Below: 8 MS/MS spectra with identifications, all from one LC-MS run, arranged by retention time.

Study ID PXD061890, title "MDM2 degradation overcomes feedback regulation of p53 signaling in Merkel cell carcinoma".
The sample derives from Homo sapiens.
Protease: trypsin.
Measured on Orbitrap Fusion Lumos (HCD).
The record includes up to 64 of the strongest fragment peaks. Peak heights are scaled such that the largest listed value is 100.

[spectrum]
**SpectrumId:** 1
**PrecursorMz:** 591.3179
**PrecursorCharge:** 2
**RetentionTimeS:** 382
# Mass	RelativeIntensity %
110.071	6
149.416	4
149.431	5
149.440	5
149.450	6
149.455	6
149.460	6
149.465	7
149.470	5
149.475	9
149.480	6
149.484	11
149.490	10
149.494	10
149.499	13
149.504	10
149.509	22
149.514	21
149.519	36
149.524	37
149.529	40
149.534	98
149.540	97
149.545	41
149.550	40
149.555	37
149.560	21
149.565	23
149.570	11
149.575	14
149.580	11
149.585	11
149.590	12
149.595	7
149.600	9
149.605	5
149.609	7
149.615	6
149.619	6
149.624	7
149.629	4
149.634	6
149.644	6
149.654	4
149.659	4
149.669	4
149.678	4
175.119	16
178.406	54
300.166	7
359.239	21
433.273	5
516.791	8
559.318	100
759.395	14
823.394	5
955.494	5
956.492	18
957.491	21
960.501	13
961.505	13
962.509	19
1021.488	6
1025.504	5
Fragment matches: 175.119 -> y1 +R; 359.239 -> y3 +LA; 433.273 -> b1 +[+304.2071]-Q; 823.394 -> b4 +QM[+15.9949]D; 759.395 -> b4-CH4SO; 559.318 -> precursor-CH4SO^2
Candidate: [+304.2071]-QQM[+15.9949]DLAR
Match confidence: 90%
PTMs: a TMTpro tag on the N-terminus and oxidation on M3

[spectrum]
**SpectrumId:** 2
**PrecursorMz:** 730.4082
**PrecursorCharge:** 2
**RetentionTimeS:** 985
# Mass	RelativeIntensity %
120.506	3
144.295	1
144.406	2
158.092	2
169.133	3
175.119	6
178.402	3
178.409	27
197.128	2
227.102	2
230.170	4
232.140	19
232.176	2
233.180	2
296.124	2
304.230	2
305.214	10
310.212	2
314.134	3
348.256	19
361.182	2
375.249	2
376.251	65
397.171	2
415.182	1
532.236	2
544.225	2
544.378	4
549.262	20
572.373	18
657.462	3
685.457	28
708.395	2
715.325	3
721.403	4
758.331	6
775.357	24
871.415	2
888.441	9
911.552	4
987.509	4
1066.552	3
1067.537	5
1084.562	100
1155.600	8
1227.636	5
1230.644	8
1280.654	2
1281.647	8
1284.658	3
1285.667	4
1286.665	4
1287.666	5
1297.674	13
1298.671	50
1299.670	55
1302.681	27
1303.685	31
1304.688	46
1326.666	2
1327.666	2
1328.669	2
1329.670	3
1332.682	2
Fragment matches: 175.119 -> y1 +R; 232.140 -> y2 +G; 361.182 -> y3 +E; 549.262 -> y5 +ST; 775.357 -> y7 +PE; 888.441 -> y8 +L; 987.509 -> y9 +V; 1084.562 -> y10 +P; 376.251 -> b1 +[+304.2071]-A; 572.373 -> b3 +PV; 685.457 -> b4 +L; 911.552 -> b6 +PE; 158.092 -> y1-NH3; 532.236 -> y5-NH3; 758.331 -> y7-NH3; 871.415 -> y8-NH3; 1066.552 -> y10-H2O; 1067.537 -> y10-NH3; 348.256 -> a1; 544.378 -> a3; 657.462 -> a4; 721.403 -> precursor-H2O^2; 169.133 -> internal PV-CO; 197.128 -> internal PV; 227.102 -> internal PE; 296.124 -> internal PES-H2O; 310.212 -> internal PVL; 314.134 -> internal PES; 415.182 -> internal PEST; 544.225 -> internal PESTE; 305.214 -> whole tag
Candidate: [+304.2071]-APVLPESTEGR
Match confidence: 99%
PTMs: a TMTpro tag on the N-terminus

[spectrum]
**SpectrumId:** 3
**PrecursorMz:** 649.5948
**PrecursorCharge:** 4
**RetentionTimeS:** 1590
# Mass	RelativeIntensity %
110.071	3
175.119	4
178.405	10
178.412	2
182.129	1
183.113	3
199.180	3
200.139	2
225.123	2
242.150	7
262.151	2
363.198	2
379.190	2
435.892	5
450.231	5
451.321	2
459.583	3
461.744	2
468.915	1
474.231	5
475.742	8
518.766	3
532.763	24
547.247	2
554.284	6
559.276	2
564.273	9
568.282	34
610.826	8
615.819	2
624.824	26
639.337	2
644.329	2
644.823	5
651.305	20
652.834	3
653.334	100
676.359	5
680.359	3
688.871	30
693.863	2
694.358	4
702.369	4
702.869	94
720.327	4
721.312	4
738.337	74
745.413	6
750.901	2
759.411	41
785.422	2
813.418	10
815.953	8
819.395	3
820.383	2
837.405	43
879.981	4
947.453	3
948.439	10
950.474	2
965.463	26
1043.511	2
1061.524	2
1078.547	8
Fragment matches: 175.119 -> y1 +R; 262.151 -> y2 +S; 363.198 -> y3 +T; 450.231 -> y4 +S; 564.273 -> y5 +N; 651.305 -> y6 +S; 738.337 -> y7 +S; 837.405 -> y8 +V; 965.463 -> y9 +Q; 1078.547 -> y10 +L; 676.359 -> b3 +[+304.2071]-NQE; 813.418 -> b4 +H; 950.474 -> b5 +H; 475.742 -> b5^2; 532.763 -> b6^2 +N; 568.282 -> b7^2 +A; 379.190 -> b7^3; 624.824 -> b8^2 +L; 653.334 -> b9^2 +G; 435.892 -> b9^3; 702.869 -> b10^2 +V; 468.915 -> b10^3; 759.411 -> b11^2 +I; 815.953 -> b12^2 +L; 879.981 -> b13^2 +Q; 547.247 -> y5-NH3; 720.327 -> y7-H2O; 721.312 -> y7-NH3; 819.395 -> y8-H2O; 820.383 -> y8-NH3; 947.453 -> y9-H2O; 948.439 -> y9-NH3; 474.231 -> y9-H2O^2; 1061.524 -> y10-NH3; 559.276 -> b7-H2O^2; 615.819 -> b8-H2O^2; 644.329 -> b9-H2O^2; 644.823 -> b9-NH3^2; 693.863 -> b10-H2O^2; 694.358 -> b10-NH3^2; 750.901 -> b11-NH3^2; 785.422 -> a4; 242.150 -> internal LQ; 110.071 -> imm H
Candidate: [+304.2071]-NQEHHNALGVILQVSSNSTSR
Match confidence: 99%
PTMs: a TMTpro tag on the N-terminus

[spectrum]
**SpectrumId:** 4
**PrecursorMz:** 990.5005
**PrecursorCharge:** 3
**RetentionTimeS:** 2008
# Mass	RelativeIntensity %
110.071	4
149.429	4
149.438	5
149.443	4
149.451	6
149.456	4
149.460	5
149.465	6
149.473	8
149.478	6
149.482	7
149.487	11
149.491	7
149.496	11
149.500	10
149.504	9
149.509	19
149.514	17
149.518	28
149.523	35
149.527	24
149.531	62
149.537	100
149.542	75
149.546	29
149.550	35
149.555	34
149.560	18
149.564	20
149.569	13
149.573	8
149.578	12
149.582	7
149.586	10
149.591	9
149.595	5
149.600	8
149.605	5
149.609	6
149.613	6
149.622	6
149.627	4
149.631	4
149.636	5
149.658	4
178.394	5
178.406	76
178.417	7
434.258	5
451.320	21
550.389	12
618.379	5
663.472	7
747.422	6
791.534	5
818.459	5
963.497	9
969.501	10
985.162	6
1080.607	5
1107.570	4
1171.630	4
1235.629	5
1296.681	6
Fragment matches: 451.320 -> y1 +K[+304.2071]; 550.389 -> y2 +V; 663.472 -> y3 +L; 791.534 -> y4 +Q; 1080.607 -> y6 +C[+57.0215]E; 1296.681 -> y8 +SE; 434.258 -> b1 +[+304.2071]-E; 618.379 -> b3 +LA; 747.422 -> b4 +E; 818.459 -> b5 +A; 1107.570 -> b8 +M[+15.9949]AA; 1235.629 -> b9 +Q; 1171.630 -> b9-CH4SO; 110.071 -> imm H
Candidate: [+304.2071]-ELAEAM[+15.9949]AAQHTAESEC[+57.0215]EQLVK[+304.2071]
Match confidence: 90%
PTMs: a TMTpro tag on the N-terminus, oxidation on M6, carbamidomethylation on C16 and a TMTpro tag on K21

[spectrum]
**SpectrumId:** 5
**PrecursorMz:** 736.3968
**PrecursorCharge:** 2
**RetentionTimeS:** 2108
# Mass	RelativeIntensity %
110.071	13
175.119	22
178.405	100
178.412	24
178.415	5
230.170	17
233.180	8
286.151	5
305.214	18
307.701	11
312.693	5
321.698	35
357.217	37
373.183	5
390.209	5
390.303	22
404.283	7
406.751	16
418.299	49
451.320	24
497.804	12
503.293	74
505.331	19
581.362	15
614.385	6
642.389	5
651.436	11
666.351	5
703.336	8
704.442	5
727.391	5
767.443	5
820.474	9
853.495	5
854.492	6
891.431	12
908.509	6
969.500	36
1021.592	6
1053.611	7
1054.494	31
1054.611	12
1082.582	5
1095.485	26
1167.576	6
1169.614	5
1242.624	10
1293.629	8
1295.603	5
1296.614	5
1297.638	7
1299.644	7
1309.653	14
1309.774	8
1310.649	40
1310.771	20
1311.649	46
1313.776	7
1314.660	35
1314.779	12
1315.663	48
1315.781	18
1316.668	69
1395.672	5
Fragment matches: 175.119 -> y1 +R; 390.209 -> y3 +SQ; 503.293 -> y4 +L; 891.431 -> y7 +WSD; 1054.494 -> y8 +Y; 418.299 -> b1 +[+304.2071]-I; 581.362 -> b2 +Y; 767.443 -> b3 +W; 969.500 -> b5 +SD; 1082.582 -> b6 +L; 1169.614 -> b7 +S; 286.151 -> y2-NH3; 373.183 -> y3-NH3; 390.303 -> a1; 727.391 -> precursor-H2O^2; 305.214 -> whole tag
Candidate: [+304.2071]-IYWSDLSQR
Match confidence: 99%
PTMs: a TMTpro tag on the N-terminus
Further peaks fit a co-eluting peptide: [+304.2071]-ISISDSIK[+304.2071] (2+, m/z 735.96): 451.320 -> y1; 505.331 -> b2; 651.436 -> y3; 820.474 -> b5; 853.495 -> y5; 1053.611 -> y7

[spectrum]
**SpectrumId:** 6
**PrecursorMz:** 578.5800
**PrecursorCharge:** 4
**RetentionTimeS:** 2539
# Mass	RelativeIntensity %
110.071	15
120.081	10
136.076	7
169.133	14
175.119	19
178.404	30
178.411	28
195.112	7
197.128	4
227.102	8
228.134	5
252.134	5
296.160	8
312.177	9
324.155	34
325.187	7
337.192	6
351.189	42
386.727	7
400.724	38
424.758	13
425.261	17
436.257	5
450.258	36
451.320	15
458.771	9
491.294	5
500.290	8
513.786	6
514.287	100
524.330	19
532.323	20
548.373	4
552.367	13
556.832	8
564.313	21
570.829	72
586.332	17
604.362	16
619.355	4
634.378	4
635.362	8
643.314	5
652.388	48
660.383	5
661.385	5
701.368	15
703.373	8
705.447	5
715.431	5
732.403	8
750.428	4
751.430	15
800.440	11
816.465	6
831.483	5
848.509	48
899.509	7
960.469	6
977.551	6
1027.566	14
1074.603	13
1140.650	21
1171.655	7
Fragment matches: 175.119 -> y1 +R; 312.177 -> y2 +H; 425.261 -> y3 +L; 524.330 -> y4 +V; 652.388 -> y5 +Q; 848.509 -> y7 +PV; 424.758 -> y7^2; 977.551 -> y8 +E; 1074.603 -> y9 +P; 1171.655 -> y10 +P; 586.332 -> y10^2; 436.257 -> b1 +[+304.2071]-M; 564.313 -> b2 +Q; 701.368 -> b3 +H; 351.189 -> b3^2; 800.440 -> b4 +V; 400.724 -> b4^2; 899.509 -> b5 +V; 450.258 -> b5^2; 1027.566 -> b6 +Q; 514.287 -> b6^2; 1140.650 -> b7 +L; 570.829 -> b7^2; 619.355 -> b8^2 +P; 732.403 -> b10^2 +PE; 635.362 -> y5-NH3; 831.483 -> y7-NH3; 169.133 -> internal PV-CO; 195.112 -> internal PP; 197.128 -> internal PV; 227.102 -> internal PE; 228.134 -> internal VQ; 324.155 -> internal PPE; 325.187 -> internal PVQ; 110.071 -> imm H
Candidate: [+304.2071]-MQHVVQLPPEPVQVLHR
Match confidence: 99%
PTMs: a TMTpro tag on the N-terminus

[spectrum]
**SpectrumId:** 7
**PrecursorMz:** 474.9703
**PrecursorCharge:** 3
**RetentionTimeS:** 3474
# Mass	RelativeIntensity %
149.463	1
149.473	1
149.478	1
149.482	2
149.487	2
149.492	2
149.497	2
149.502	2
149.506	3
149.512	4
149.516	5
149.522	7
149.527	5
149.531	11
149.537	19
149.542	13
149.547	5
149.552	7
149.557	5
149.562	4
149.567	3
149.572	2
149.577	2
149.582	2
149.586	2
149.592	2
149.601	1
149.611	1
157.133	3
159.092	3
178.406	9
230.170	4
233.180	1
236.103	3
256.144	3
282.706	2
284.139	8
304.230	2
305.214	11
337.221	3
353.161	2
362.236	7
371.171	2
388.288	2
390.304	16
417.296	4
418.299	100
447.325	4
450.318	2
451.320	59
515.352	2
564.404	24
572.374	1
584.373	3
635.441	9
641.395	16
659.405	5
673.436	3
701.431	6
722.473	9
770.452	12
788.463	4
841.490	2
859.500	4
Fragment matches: 451.320 -> y1 +K[+304.2071]; 564.404 -> y2 +L; 282.706 -> y2^2; 635.441 -> y3 +A; 722.473 -> y4 +S; 418.299 -> b1 +[+304.2071]-I; 515.352 -> b2 +P; 701.431 -> b3 +W; 788.463 -> b4 +S; 859.500 -> b5 +A; 770.452 -> b4-H2O; 841.490 -> b5-H2O; 390.304 -> a1; 673.436 -> a3; 256.144 -> internal PW-CO; 284.139 -> internal PW; 353.161 -> internal PWS-H2O; 371.171 -> internal PWS; 159.092 -> imm W; 305.214 -> whole tag
Candidate: [+304.2071]-IPWSALK[+304.2071]
Match confidence: 99%
PTMs: a TMTpro tag on the N-terminus and a TMTpro tag on K7

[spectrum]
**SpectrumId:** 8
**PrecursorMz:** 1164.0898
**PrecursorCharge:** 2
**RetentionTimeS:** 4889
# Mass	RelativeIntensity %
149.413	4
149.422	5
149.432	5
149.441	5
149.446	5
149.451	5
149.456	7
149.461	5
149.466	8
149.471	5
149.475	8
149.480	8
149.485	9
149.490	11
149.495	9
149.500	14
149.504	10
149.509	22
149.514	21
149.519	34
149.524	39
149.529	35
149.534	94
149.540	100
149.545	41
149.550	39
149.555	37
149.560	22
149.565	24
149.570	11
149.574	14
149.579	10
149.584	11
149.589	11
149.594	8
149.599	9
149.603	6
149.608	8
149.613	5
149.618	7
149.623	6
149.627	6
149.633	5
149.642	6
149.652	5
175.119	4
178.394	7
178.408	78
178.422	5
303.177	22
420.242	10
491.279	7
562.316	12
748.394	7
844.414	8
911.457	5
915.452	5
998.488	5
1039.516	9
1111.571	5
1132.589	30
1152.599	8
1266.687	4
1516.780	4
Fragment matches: 175.119 -> y1 +R; 303.177 -> y2 +Q; 844.414 -> y7; 915.452 -> y8 +A; 420.242 -> b1 +[+304.2071]-D; 491.279 -> b2 +A; 562.316 -> b3 +A; 748.394 -> b4 +W; 911.457 -> b5 +Y; 1039.516 -> b6 +Q; 1152.599 -> b7 +L; 998.488 -> y9-CH4SO; 1111.571 -> y10-CH4SO
Candidate: [+304.2071]-DAAWYQLLM[+15.9949]APLSEDQR
Match confidence: 90%
PTMs: a TMTpro tag on the N-terminus and oxidation on M9